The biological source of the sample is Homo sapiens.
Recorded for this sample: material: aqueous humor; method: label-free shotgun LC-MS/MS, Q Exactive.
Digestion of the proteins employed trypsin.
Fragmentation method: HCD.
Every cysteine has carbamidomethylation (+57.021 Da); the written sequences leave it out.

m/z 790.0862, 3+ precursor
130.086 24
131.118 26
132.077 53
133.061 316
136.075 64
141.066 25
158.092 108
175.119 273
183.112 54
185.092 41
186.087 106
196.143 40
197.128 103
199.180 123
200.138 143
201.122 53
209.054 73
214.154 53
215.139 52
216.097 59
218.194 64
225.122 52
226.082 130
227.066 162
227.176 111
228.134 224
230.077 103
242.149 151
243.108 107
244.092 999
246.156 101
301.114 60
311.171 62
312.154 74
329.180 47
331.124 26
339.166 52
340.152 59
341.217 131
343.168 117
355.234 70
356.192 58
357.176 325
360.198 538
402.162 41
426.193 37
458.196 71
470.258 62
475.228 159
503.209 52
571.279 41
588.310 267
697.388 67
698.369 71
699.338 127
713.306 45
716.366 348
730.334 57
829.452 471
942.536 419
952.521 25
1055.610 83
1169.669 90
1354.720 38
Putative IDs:
1. N[Deamidated]QILNLTTDNANILLQIDNAR 80%
2. NQ[Deamidated]ILNLTTDNANILLQIDNAR 20%
Protein: Keratin, type I cytoskeletal 10 (KRT10, P13645)
Observed mass: 2367.237 Da
Labelled peaks under the best match:
* 158.092 = y1-NH3+
* 175.119 = y1+
* 186.087 = internal NA
* 197.128 = internal LT-H2O
* 199.180 = internal IL-CO
* 200.138 = internal LN-CO
* 214.154 = internal QI-CO
* 215.139 = internal LT
* 216.097 = a2+
* 226.082 = b2-H2O+
* 227.066 = b2-NH3+
* 227.176 = internal IL
* 228.134 = internal LN
* 230.077 = internal DN
* 242.149 = internal QI
* 244.092 = b2+
* 246.156 = y2+
* 301.114 = internal DNA
* 329.180 = a3+
* 331.124 = internal TDN
* 339.166 = b3-H2O+
* 340.152 = b3-NH3+
* 341.217 = internal ILN
* 343.168 = y3-NH3+
* 355.234 = internal QIL
* 357.176 = b3+
* 360.198 = y3+
* 402.162 = internal TDNA
* 458.196 = y4-NH3+
* 470.258 = b4+
* 475.228 = y4+
* 571.279 = y5-NH3+
* 588.310 = y5+
* 697.388 = b6+
* 699.338 = y6-NH3+
* 716.366 = y6+
* 829.452 = y7+
* 942.536 = y8+
* 1055.610 = y9+
* 1169.669 = y10+